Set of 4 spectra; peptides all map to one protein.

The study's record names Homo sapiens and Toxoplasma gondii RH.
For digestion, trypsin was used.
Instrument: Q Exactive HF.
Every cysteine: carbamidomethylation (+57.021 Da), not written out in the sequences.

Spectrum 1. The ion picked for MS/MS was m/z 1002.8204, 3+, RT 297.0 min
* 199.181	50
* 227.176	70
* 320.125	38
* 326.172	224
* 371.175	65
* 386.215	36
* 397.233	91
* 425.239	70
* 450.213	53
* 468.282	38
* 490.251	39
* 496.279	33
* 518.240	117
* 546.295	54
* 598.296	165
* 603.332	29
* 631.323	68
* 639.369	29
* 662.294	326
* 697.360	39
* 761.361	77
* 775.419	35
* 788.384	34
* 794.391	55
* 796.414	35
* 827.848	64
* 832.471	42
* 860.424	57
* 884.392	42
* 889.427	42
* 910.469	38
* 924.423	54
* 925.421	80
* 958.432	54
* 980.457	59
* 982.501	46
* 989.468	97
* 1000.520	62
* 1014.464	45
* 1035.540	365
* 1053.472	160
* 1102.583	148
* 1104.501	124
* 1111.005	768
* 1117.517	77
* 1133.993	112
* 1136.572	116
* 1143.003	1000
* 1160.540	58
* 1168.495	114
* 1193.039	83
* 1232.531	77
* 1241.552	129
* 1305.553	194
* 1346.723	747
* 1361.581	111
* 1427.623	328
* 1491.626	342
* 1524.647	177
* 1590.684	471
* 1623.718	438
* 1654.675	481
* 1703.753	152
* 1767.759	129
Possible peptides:
#1 ILAPLDVPCLFIYGEHDEYVPDM(ox)QR (99%)
Assignments:
| m/z | ion |
|---|---|
| 199.181 | a2 |
| 227.176 | b2 |
| 326.172 | int PLD |
| 371.175 | int PCL |
| 386.215 | y3-64 |
| 425.239 | int PLDV |
| 450.213 | y3 |
| 598.296 | y5-64 |
| 662.294 | y5 |
| 697.360 | y6-64 |
| 761.361 | y6 |
| 794.391 | int PCLFIY |
| 827.848 | y13^2 |
| 860.424 | y7-64 |
| 884.392 | y14^2 |
| 924.423 | y7 |
| 989.468 | y8-64 |
| 1014.464 | y16^2 |
| 1053.472 | y8 |
| 1104.501 | y9-64 |
| 1111.005 | y18-64^2 |
| 1133.993 | y18-18^2 |
| 1143.003 | y18^2 |
| 1168.495 | y9 |
| 1241.552 | y20-17^2 |
| 1305.553 | y10 |
| 1427.623 | y12-64 |
| 1491.626 | y12 |
| 1590.684 | y13-64 |
| 1654.675 | y13 |
| 1767.759 | y14 |

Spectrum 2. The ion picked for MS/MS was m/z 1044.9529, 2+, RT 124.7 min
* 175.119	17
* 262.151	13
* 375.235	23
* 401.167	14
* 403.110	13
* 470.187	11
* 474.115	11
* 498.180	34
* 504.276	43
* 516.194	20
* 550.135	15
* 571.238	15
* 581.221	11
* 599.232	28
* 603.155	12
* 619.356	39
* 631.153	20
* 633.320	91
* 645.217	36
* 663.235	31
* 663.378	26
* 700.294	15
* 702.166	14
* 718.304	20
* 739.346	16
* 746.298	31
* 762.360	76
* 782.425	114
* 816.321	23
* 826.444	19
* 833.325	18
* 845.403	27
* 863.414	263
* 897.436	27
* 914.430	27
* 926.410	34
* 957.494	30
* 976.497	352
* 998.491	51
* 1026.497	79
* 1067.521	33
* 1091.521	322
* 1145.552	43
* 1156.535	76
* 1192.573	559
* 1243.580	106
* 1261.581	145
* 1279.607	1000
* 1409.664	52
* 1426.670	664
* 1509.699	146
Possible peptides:
#1 LGDDDM(ox)FSTDLTEEELSR (99%)
Assignments:
| m/z | ion |
|---|---|
| 175.119 | y1 |
| 262.151 | y2 |
| 375.235 | y3 |
| 401.167 | b4 |
| 403.110 | int GDDD |
| 498.180 | b5-18 |
| 504.276 | y4 |
| 516.194 | b5 |
| 599.232 | b6-64 |
| 633.320 | y5 |
| 645.217 | b6-18 |
| 663.235 | b6 |
| 746.298 | b7-64 |
| 762.360 | y6 |
| 845.403 | y7-18 |
| 863.414 | y7 |
| 976.497 | y8 |
| 1091.521 | y9 |
| 1192.573 | y10 |
| 1261.581 | y11-18 |
| 1279.607 | y11 |
| 1426.670 | y12 |
| 1509.699 | y13-64 |

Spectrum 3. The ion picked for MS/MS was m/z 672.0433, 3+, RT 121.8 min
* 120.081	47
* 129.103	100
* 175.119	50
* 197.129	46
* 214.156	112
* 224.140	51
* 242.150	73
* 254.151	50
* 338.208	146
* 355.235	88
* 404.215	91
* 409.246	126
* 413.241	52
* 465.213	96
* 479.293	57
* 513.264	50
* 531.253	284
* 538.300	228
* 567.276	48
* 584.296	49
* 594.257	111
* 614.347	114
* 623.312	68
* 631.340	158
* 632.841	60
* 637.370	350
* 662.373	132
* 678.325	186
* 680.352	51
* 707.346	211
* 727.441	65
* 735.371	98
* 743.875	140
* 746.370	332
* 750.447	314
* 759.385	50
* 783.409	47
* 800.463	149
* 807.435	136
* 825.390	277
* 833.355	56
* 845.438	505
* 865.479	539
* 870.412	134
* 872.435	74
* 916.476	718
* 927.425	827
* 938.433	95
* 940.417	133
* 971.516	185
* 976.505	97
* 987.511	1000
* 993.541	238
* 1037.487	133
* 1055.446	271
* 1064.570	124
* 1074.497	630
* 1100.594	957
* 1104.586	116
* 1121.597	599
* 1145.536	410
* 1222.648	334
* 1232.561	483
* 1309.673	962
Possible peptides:
#1 KVVLAGHSTGAQDIVSYLR (99%)
Assignments:
| m/z | ion |
|---|---|
| 175.119 | y1 |
| 538.300 | y4 |
| 632.841 | b13^2 |
| 637.370 | y5 |
| 743.875 | y14-17^2 |
| 750.447 | y6 |
| 865.479 | y7 |
| 976.505 | y8-17 |
| 993.541 | y8 |
| 1064.570 | y9 |
| 1104.586 | y10-17 |
| 1121.597 | y10 |
| 1222.648 | y11 |
| 1309.673 | y12 |
Probable co-eluting peptide: QLLAAVDNIADAK, charge 2, m/z 671.37; its peaks: b2 242.150, b3 355.235, y4 404.215, y6 631.340, y7 746.370, y8 845.438, y9 916.476, y10 987.511, y11 1100.594

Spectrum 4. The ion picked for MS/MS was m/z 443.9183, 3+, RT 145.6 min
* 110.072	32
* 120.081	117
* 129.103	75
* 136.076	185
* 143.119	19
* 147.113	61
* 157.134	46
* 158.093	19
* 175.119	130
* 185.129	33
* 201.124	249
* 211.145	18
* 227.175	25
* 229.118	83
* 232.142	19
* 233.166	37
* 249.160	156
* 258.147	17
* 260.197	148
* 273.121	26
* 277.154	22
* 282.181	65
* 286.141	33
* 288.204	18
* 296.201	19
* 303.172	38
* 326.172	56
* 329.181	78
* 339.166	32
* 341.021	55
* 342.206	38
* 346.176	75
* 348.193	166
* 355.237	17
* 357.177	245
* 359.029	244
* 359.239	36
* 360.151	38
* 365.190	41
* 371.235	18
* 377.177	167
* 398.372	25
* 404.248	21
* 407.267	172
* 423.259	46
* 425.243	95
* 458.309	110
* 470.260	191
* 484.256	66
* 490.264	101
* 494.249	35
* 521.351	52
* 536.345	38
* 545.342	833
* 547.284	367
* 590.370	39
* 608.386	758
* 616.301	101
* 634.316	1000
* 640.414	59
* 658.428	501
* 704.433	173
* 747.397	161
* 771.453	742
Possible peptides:
#1 IDGAILISGISDR (99%)
Assignments:
| m/z | ion |
|---|---|
| 158.093 | y1-17 |
| 175.119 | y1 |
| 201.124 | a2 |
| 229.118 | b2 |
| 258.147 | a3 |
| 273.121 | y2-17 |
| 286.141 | b3 |
| 329.181 | a4 |
| 339.166 | b4-18 |
| 355.237 | int GAIL |
| 357.177 | b4 |
| 360.151 | y3-17 |
| 377.177 | y3 |
| 470.260 | b5 |
| 490.264 | y4 |
| 547.284 | y5 |
| 616.301 | y6-18 |
| 634.316 | y6 |
| 747.397 | y7 |
Probable co-eluting peptide: DLISVLAR, charge 2, m/z 443.77; its peaks: y3 359.239, y4 458.309, y5 545.342, y6 658.428

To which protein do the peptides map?
Putative hydrolase family or acyltransferase family,related protein (BN1205_109460, B6KVV5, Toxoplasma gondii).

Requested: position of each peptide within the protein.
KVVLAGHSTGAQDIVSYLR (132-150), IDGAILISGISDR (162-174), LGDDDMFSTDLTEEELSR (226-243), ILAPLDVPCLFIYGEHDEYVPDMQR (244-268).

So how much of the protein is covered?
Of the 320 residues in the protein, the peptides cover 75, or 23%.